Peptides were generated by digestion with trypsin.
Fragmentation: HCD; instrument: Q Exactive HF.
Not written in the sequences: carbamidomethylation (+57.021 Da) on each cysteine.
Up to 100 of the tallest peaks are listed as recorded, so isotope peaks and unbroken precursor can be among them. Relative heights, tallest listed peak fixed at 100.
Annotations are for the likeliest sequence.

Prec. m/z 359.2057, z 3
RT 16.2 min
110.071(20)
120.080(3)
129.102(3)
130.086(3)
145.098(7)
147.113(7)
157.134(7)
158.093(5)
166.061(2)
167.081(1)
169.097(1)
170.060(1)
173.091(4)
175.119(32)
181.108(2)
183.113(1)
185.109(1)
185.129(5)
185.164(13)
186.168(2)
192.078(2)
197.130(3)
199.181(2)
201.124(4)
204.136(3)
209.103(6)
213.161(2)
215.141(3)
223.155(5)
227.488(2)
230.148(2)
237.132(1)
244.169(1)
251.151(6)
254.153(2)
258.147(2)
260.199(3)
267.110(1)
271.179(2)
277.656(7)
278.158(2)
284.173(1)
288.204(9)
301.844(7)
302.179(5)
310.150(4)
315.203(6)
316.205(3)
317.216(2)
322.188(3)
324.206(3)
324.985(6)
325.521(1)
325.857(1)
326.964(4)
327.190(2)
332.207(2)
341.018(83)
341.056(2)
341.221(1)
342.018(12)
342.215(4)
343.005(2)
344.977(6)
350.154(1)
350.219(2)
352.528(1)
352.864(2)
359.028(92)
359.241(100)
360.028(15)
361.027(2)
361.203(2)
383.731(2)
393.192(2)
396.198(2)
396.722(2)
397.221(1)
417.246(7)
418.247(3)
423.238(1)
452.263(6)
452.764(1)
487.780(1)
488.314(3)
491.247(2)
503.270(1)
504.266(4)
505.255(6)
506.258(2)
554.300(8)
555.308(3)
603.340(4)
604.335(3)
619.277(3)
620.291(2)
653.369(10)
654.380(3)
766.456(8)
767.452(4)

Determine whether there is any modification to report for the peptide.
Modifications to report: none.

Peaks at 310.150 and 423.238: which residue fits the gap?
Peak-to-peak difference 113.088; matches leucine or isoleucine (L/I), residue mass 113.084.

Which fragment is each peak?
* 175.119 = y1+
* 288.204 = y2+
* 417.246 = y3+
* 554.300 = y4+
* 277.656 = y4++
* 653.369 = y5+
* 327.190 = y5++
* 766.456 = y6+
* 383.731 = y6++
* 452.263 = y7++
* 301.844 = y7+++
* 487.780 = y8++
* 325.521 = y8+++
* 173.091 = b2+
* 310.150 = b3+
* 423.238 = b4+
* 158.093 = y1-NH3+
* 271.179 = y2-NH3+
* 145.098 = a2+
* 322.188 = internal-AHL
* 350.219 = internal-HLV
* 110.071 = immonium H
* 278.158 = y4++ iso1
* 302.179 = y7+++ iso1
* 325.857 = y8+++ iso1
* 418.247 = y3+ iso1
* 452.764 = y7++ iso1
* 555.308 = y4+ iso1

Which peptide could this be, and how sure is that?
TAHLVHELR [99%]